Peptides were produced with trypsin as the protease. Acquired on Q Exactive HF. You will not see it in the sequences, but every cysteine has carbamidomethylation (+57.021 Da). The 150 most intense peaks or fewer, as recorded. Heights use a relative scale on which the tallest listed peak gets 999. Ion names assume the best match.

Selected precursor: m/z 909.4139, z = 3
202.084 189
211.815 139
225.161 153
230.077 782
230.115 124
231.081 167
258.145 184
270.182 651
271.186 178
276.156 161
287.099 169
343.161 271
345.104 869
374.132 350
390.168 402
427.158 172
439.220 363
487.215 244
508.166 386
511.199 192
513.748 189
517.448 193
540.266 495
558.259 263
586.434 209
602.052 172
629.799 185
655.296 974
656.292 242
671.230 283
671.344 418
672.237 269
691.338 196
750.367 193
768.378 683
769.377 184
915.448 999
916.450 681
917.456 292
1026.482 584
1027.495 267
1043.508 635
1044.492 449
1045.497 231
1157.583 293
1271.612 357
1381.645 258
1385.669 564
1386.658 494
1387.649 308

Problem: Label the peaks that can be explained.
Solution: 202.084 (a2), 230.077 (b2), 231.081 (b2 isotope), 258.145 (y2-H2O), 276.156 (y2), 287.099 (GDN internal), 343.161 (DNI internal), 345.104 (b3), 374.132 (SGDN internal), 439.220 (y3), 508.166 (b4), 513.748 (y8-NH3^2), 540.266 (y4), 655.296 (y5), 671.230 (b5), 750.367 (y6-H2O), 768.378 (y6), 769.377 (y6 isotope), 915.448 (y7), 916.450 (y7 isotope), 917.456 (y7 2nd isotope), 1026.482 (y8-NH3), 1043.508 (y8), 1271.612 (y10), 1385.669 (y11)

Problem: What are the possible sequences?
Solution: NDDYYLASGDNINDIQFIDTYEK - very strong, 99%

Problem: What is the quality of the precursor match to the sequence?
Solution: m/z calculated: 909.4083. Resulting error: +6.1 ppm.

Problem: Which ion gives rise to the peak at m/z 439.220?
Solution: mz=439.220; ion=y3; description=the last 3 residues (YEK), charge 1+

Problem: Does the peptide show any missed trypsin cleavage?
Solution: No missed sites.

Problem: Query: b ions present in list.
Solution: b2, b3, b4 and b5.